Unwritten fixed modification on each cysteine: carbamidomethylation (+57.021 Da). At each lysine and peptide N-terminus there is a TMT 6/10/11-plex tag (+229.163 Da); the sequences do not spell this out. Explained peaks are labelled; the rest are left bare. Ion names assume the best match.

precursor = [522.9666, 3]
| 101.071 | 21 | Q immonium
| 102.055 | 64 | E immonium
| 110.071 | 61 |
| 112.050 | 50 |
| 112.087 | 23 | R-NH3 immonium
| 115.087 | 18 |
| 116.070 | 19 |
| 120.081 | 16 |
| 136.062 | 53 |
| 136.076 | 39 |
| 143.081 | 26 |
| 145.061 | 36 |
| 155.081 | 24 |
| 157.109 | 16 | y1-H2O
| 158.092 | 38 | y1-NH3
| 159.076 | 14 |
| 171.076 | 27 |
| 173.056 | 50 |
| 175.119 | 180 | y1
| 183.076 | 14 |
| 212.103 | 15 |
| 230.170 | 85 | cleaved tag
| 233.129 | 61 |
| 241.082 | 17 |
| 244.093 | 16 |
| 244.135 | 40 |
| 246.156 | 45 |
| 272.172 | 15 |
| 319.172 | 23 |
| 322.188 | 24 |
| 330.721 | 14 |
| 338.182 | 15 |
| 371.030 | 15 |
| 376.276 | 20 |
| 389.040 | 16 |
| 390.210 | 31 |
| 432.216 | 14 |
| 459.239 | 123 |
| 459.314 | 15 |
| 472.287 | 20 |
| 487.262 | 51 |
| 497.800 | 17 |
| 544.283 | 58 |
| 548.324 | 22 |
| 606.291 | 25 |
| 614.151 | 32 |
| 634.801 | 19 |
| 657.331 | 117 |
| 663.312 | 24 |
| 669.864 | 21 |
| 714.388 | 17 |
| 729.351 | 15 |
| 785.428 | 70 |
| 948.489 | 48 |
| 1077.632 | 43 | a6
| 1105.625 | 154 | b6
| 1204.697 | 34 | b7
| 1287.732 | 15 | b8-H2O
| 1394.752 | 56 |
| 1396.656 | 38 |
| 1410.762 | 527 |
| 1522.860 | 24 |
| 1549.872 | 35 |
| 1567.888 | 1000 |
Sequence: SKESSQVTSR, probability 90%
Chemical formula: C59[13C]8H117N17[15N]2O23
Calculated monoisotopic mass: 1565.8779 Da
Protein match: Vacuolar protein sorting-associated protein 45 (VPS45, Q9NRW7)
Observed mass: 1565.878 Da
Residues whose order the peaks leave open: S1-Q6, T8-S9

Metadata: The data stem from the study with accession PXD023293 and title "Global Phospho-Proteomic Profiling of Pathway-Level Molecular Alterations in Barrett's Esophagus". Biological source: Homo sapiens. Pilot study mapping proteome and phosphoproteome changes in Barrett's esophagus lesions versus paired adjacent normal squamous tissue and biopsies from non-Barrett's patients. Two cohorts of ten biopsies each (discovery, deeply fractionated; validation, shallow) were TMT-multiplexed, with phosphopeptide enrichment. Sample conditions: material: esophageal biopsy; multiplexed: Barrett's esophagus, paired adjacent normal and non-Barrett's control biopsies. The digestion used trypsin. The instrument was Q Exactive HF-X. Peaks come from MaxQuant's processed lists, in which most multiply charged fragments are given as 1+.